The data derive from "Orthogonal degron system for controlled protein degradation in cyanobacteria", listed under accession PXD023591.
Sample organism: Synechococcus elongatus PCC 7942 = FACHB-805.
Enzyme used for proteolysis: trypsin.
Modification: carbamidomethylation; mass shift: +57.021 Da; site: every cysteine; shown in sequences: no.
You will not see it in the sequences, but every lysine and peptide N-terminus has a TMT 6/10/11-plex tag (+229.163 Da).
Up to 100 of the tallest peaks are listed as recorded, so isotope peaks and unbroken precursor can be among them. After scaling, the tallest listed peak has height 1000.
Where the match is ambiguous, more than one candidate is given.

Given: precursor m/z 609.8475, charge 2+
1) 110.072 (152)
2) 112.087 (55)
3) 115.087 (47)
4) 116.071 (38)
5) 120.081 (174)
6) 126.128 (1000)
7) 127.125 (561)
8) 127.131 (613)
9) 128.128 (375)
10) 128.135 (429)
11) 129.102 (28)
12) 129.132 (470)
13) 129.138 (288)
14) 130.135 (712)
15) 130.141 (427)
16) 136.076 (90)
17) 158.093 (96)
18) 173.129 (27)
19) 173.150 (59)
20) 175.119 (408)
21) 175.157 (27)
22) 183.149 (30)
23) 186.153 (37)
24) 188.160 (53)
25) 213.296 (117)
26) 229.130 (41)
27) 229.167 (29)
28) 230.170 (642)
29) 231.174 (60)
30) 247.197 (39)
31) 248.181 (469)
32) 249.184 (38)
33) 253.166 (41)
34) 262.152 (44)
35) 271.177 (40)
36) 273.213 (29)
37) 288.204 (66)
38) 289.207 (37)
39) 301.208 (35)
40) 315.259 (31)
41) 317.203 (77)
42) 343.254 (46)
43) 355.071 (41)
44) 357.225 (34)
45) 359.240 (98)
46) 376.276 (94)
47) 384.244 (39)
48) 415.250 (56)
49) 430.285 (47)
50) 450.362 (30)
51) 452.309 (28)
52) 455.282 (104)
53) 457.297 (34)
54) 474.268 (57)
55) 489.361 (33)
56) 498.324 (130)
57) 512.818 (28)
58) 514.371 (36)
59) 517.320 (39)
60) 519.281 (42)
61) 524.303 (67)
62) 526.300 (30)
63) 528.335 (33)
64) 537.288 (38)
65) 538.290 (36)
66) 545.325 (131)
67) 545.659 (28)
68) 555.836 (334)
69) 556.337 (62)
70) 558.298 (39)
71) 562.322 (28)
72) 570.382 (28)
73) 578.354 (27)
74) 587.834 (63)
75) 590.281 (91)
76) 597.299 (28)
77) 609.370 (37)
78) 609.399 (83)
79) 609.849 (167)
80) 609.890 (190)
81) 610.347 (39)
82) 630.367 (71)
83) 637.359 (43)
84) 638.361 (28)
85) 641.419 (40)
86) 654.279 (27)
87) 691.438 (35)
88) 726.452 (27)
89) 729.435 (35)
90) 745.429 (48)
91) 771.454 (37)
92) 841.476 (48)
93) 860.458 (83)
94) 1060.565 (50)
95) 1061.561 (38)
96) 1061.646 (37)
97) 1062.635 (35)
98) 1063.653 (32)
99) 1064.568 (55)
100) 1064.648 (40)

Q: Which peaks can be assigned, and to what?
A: 175.119 y1 +R, 359.240 y3 +IA, 474.268 y4 +D, 317.203 b1 +S, 430.285 b2 +L, 517.320 b3 +S, 745.429 b5 +ID, 860.458 b6 +D, 158.093 y1-17, 229.130 y2-17, 609.849 parent(2+), 112.087 immonium R-17, 230.170 whole tag, 126.128 reporter, 127.125 reporter, 127.131 reporter, 128.128 reporter, 128.135 reporter, 129.132 reporter, 129.138 reporter, 130.135 reporter, 130.141 reporter, 231.174 whole tag iso1, 610.347 parent(2+) iso1

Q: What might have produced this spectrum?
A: SLSIDDIAR
Posterior probability: 0.99
Other possibilities: none

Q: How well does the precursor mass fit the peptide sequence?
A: The calculated m/z comes out at 609.8482, for an error of -1.2 ppm.

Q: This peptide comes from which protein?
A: Aluminum resistance protein-like (Synpcc7942_2562, Q54763), residues 174 to 182; number of other genes with the same peptide: 1.